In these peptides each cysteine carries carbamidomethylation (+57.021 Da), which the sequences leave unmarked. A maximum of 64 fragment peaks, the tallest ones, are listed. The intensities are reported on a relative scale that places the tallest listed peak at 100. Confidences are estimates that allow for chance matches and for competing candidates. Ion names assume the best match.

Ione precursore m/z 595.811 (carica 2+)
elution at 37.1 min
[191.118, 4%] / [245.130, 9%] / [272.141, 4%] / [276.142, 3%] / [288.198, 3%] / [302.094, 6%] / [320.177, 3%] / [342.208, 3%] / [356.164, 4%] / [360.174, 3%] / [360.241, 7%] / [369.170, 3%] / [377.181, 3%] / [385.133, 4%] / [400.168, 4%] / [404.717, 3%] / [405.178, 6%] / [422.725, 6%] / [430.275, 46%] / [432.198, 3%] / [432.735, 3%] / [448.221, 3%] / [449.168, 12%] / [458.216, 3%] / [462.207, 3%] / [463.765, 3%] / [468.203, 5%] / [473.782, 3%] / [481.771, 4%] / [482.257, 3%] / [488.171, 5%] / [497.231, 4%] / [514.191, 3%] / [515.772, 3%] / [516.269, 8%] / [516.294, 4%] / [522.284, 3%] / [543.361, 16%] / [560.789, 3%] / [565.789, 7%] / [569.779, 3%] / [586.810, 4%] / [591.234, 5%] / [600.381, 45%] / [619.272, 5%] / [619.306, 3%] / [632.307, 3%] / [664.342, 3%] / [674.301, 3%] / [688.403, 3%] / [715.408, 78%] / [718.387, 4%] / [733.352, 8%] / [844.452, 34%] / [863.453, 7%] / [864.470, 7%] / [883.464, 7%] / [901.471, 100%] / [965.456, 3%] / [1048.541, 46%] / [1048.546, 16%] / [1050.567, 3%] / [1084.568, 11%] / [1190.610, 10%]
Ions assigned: 288.20 -> y2 +LR, 430.28 -> y4 +AA, 543.36 -> y5 +L, 600.38 -> y6 +G, 715.41 -> y7 +D, 844.45 -> y8 +E, 422.73 -> y8++, 901.47 -> y9 +G, 1048.54 -> y10 +F, 591.23 -> b6, 342.21 -> y3-NH3, 883.46 -> y9-H2O, 515.77 -> y10-H2O++, 272.14 -> b3-H2O, 586.81 -> precursor-H2O++, 1190.61 -> precursor, 405.18 -> AFGE internal, 449.17 -> FGED internal
Suggested sequence: AAFGEDGLAALR
Estimated confidence: 0.99
Matched intensity: 67%
Bonds covered: 8 of 11
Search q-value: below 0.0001
Species: Caulobacter vibrioides
Precursor neutral mass: 1189.607 Da
Order not shown by the fragments: L11-R12

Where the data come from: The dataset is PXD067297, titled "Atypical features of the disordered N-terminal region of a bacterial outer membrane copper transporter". Sample: Caulobacter vibrioides NA1000. The digesting enzyme was trypsin. The experiment used timsTOF Pro as its mass spectrometer.